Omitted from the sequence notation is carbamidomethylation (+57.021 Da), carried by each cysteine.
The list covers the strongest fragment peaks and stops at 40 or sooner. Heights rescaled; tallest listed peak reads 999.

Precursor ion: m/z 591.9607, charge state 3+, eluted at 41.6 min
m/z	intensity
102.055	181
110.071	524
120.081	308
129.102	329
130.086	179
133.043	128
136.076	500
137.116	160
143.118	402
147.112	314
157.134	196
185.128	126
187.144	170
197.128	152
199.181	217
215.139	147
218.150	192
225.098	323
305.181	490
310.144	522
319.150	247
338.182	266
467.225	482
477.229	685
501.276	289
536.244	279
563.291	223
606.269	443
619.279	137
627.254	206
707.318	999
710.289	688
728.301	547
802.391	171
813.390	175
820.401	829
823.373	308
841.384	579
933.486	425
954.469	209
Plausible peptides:
  HSLECTLILTEGDSAK	firm, 99%
Modified residues: only the fixed ones
Calculated monoisotopic mass: 1772.8615 Da
Protein: DNA topoisomerase 2-beta (TOP2B, Q02880)
Location: 472-487
Taxon: Homo sapiens
Measured neutral mass: 1772.860 Da
Order not shown by the fragments: H1-S2, G12-D13
Explained peaks: imm. E (102.055) | imm. H (110.071) | y_1-H2O (129.102) | y_1-NH3 (130.086) | imm. C(cam) (133.043) | y_1 (147.112) | int. TL-CO (187.144) | int. TL-H2O (197.128) | int. TL (215.139) | y_2 (218.150) | b_2 (225.098) | y_3 (305.181) | b_3 (338.182) | b_4 (467.225) | y_5 (477.229) | y_6 (606.269) | b_5 (627.254) | y_7 (707.318) | b_6-H2O (710.289) | b_6 (728.301) | y_8-H2O (802.391) | a_7 (813.390) | y_8 (820.401) | b_7-H2O (823.373) | b_7 (841.384) | y_9 (933.486) | b_8 (954.469)

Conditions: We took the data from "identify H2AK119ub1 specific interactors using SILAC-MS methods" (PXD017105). Organism of origin: Homo sapiens. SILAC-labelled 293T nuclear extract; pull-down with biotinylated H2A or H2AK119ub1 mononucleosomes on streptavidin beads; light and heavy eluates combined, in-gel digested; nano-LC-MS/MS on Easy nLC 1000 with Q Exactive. Conditions of this sample: strain: HEK293T; material: nuclear extract pull-down; extract: mononucleosome pull-down, in-gel digest; bait: H2AK119ub1 mononucleosome and unmodified H2A mononucleosome mixed. The proteins underwent trypsin digestion. The instrument in this experiment was Q Exactive; ions were fragmented by HCD.